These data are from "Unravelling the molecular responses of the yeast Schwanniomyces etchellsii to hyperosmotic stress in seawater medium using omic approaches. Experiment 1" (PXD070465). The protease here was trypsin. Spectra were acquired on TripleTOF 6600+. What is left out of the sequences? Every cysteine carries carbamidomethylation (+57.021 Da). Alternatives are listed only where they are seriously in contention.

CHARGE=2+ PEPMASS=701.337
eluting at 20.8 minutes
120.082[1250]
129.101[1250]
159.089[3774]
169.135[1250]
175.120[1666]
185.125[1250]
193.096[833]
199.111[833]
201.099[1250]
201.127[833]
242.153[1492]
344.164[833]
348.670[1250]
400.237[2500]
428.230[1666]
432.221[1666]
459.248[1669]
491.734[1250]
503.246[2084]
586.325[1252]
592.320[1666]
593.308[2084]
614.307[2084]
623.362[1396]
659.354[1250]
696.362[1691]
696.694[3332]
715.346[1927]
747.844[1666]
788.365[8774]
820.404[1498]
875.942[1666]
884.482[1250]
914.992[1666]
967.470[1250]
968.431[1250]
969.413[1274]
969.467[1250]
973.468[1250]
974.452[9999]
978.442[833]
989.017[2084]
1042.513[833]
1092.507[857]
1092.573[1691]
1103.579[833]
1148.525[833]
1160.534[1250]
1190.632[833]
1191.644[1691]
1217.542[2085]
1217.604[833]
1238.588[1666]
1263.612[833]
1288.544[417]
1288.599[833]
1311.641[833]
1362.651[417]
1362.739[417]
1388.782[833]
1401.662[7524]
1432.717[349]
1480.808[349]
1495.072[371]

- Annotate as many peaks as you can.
  y1 +R at 175.120, y3 +QE at 432.221, y7 at 788.365, y8 +W at 974.452, y9 +W at 1160.534, y10 +G at 1217.542, y11 +A at 1288.599, b2 +LA at 185.125, b3 +G at 242.153, b4 +W at 428.230, b5 +W at 614.307, a4 at 400.237, prec at 1401.662, W immonium at 159.089

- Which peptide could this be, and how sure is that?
  LAGWWGNNAQER [0.99]

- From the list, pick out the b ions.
  b2, b3, b4 and b5.

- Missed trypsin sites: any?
  No, none.